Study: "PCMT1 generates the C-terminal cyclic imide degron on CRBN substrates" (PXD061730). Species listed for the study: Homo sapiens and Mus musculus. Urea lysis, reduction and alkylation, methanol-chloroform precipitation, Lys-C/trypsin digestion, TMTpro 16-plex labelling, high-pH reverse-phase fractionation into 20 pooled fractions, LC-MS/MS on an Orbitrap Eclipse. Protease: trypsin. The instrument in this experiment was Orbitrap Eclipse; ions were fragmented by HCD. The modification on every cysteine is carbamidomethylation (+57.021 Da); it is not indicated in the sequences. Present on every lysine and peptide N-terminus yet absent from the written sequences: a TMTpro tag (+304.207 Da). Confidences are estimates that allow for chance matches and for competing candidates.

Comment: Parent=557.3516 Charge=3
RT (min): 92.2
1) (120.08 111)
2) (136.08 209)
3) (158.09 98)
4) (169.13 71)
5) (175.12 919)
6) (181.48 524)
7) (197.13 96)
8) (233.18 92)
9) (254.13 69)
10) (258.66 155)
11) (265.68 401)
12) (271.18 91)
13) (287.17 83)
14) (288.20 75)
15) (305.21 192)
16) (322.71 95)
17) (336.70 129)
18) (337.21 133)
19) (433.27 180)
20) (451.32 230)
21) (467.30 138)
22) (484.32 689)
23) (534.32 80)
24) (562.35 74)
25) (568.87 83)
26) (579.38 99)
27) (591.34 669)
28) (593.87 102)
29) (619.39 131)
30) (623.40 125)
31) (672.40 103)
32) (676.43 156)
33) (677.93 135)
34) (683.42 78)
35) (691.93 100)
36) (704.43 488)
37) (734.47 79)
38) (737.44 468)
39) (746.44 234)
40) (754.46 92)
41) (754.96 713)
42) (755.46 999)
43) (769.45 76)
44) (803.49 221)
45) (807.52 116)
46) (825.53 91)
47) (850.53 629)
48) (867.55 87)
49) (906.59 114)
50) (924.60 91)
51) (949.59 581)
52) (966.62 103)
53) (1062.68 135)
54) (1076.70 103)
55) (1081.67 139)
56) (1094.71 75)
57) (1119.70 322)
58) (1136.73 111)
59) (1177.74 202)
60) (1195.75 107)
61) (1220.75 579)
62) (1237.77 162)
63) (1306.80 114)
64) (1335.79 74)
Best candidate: QTGIVLNRPVLR
ID confidence: very high, 99%
Mods: only the fixed ones
Monoisotopic mass: 1669.0324 Da
Precursor mass error: +0.4 ppm
Share of listed intensity explained: 57%
Bonds covered: 9 of 11
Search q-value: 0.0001
Fragment annotation:
- 175.12: y1
- 484.32: y4
- 591.34: b3
- 850.53: y7-NH3
- 949.59: y8-NH3
- 1220.75: y11-NH3
- 704.43: b4
- 737.44: y6-NH3
- 1119.70: y10-NH3
- 803.49: b5
- 305.21: intact tag
- 433.27: b1
- 1237.77: y11
- 676.43: a4
- 467.30: y4-NH3
- 1062.68: y9-NH3
- 619.39: y11(2+)
- 623.40: y5-NH3
- 1136.73: y10
- 966.62: y8
- 593.87: b8(2+)
- 691.93: b10(2+)
- 158.09: y1-NH3
- 197.13: int PV
- 754.46: y6
- 271.18: y2-NH3
- 867.55: y7
- 568.87: y10(2+)
- 534.32: b2
- 683.42: b10-NH3(2+)
- 288.20: y2
- 169.13: int PV-CO